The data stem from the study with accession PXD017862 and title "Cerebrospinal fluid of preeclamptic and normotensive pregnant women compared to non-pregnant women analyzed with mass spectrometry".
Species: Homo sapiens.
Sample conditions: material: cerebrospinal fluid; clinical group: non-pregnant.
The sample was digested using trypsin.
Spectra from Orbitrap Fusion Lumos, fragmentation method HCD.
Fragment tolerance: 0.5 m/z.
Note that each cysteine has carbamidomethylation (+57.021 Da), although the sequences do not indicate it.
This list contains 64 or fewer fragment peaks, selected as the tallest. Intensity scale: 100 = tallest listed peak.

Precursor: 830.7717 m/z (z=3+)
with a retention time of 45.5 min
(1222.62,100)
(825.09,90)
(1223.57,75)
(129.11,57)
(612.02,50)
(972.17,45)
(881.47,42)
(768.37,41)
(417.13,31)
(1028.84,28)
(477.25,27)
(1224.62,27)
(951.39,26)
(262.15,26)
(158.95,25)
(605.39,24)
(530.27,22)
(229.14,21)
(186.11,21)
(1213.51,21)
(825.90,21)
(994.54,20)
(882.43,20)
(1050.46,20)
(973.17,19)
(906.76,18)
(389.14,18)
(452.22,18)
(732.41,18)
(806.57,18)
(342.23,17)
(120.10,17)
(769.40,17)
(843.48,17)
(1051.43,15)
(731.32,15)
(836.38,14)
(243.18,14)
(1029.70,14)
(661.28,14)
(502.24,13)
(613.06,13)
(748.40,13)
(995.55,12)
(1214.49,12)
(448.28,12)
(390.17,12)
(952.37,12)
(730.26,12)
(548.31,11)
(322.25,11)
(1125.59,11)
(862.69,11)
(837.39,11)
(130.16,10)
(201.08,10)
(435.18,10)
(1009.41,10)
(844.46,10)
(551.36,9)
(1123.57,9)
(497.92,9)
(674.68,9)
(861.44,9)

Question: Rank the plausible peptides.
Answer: EPAHLMSLFGGKPMIIYKGGTSR
Estimated confidence: 0.99

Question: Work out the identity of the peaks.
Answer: 120.10 is immonium F | 262.15 is y2 | 417.13 is b4-18 | 435.18 is b4 | 477.25 is y5 | 497.92 is y9^2 | 530.27 is b5-18 | 548.31 is b5 | 605.39 is y6 | 612.02 is y11^2 | 661.28 is b6-18 | 768.37 is y7 | 769.40 is y7 13C | 806.57 is y15^2 | 825.09 is precursor-18^3 | 861.44 is b8-18 | 881.47 is y8 | 882.43 is y8 13C | 906.76 is y17^2 | 972.17 is y18^2 | 994.54 is y9 | 995.55 is y9 13C | 1028.84 is y19^2 | 1125.59 is y10 | 1222.62 is y11 | 1223.57 is y11 13C

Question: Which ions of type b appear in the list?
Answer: b4 and b5.